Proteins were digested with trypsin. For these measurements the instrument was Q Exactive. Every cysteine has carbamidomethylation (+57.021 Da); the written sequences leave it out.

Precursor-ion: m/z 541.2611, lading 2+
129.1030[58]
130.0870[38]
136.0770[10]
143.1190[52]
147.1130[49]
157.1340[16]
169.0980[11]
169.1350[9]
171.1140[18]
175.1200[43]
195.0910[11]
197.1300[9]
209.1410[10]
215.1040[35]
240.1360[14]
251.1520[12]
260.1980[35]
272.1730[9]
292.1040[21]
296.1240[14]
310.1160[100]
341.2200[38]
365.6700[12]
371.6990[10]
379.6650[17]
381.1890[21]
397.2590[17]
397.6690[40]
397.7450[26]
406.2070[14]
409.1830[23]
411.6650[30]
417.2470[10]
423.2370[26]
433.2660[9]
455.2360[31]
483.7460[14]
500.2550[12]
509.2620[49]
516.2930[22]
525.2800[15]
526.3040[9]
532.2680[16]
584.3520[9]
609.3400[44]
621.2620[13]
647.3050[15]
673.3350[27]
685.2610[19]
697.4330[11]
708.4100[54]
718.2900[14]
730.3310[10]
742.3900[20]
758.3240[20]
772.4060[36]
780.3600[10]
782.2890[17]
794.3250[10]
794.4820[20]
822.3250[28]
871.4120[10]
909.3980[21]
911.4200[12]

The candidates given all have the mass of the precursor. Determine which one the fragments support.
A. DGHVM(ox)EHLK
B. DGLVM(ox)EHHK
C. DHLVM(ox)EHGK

DGHVM(ox)EHLK, listed as A.

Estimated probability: 0.99
Peak identities: 129.10 (y1-H2O), 130.09 (y1-NH3), 147.11 (y1), 260.20 (y2), 292.10 (b3-H2O), 310.12 (b3), 381.19 (a4), 397.26 (y3), 409.18 (b4), 411.67 (b7^2), 423.24 (y7-CH4SO^2), 455.24 (y7^2), 483.75 (y8^2), 509.26 (precursor-CH4SO^2), 526.30 (y4), 609.34 (y5-CH4SO), 621.26 (b6-CH4SO), 673.34 (y5), 685.26 (b6), 708.41 (y6-CH4SO), 758.32 (b7-CH4SO), 772.41 (y6), 794.33 (a7), 822.33 (b7), 871.41 (b8-CH4SO)